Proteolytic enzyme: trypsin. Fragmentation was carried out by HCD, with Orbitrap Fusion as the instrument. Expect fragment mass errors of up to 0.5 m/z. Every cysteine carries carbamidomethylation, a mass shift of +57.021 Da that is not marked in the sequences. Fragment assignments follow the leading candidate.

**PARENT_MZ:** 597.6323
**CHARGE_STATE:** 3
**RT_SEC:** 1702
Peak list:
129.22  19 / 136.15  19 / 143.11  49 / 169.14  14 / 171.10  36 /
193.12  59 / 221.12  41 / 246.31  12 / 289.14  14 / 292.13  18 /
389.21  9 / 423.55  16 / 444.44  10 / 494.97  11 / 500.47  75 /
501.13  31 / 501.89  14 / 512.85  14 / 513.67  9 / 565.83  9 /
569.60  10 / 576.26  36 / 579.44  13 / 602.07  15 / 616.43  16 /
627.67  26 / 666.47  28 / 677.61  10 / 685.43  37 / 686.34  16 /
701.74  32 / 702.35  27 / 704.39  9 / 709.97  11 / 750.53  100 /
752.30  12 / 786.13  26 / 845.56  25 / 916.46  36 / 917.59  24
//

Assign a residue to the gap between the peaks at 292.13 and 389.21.
gap=97.08; residue=proline (P); residue mass=97.05

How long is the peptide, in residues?
Number of residues: 17.

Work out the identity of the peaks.
750.53: y14(2+); 193.12: a2; 221.12: b2; 701.74: y13(2+); 666.47: y12(2+); 702.35: y6; 786.13: y15(2+); 136.15: imm Y; 292.13: b3; 602.07: y11(2+); 246.31: y2; 389.21: b4

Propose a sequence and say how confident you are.
GYAPAEASADRYHGVVK - 0.99

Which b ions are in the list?
b2, b3 and b4.